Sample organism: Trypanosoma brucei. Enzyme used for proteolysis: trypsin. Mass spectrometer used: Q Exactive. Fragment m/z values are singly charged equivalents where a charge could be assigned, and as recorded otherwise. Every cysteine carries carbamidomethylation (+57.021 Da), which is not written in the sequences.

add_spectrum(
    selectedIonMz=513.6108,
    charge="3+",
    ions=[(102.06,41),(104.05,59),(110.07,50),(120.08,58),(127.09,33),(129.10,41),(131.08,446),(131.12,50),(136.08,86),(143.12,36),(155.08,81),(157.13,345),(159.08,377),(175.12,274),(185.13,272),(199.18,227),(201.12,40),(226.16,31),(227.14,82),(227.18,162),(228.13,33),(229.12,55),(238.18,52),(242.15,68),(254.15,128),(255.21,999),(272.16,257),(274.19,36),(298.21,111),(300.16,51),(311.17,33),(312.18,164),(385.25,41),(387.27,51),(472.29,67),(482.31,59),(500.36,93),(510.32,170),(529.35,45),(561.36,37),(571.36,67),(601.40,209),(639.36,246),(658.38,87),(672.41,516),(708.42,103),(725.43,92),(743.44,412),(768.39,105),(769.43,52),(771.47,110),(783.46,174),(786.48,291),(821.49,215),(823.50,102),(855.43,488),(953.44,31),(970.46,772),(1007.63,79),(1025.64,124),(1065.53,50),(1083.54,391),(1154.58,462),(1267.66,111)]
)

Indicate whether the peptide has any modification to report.
No, nothing to report.

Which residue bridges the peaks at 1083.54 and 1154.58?
The residue mass of alanine (A) is 71.04, which matches the gap of 71.04.

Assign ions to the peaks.
175.12  y1
312.18  y2
510.32  y4
639.36  y5
855.43  y7
970.46  y8
1083.54  y9
1154.58  y10
1267.66  y11
159.08  b2
272.16  b3
311.17  y5-18^2+
953.44  y8-17
1065.53  y9-18
254.15  b3-18
131.08  a2
157.13  AL-28 internal
185.13  AL internal
199.18  LL-28 internal
201.12  LD-28 internal
227.18  LL internal
229.12  LD internal
298.21  ALL internal
300.16  ALD internal
102.06  E immonium
110.07  H immonium

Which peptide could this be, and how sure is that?
SALLALDSEEVVHR (confidence 0.99)

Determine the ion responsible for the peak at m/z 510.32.
Peak at m/z 510.32, assigned y4: the last 4 residues (VVHR), charge 1+.

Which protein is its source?
Uncharacterized protein (Tb03.28C22.990, Q57W98), residues 36 to 49.

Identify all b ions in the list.
b2 and b3.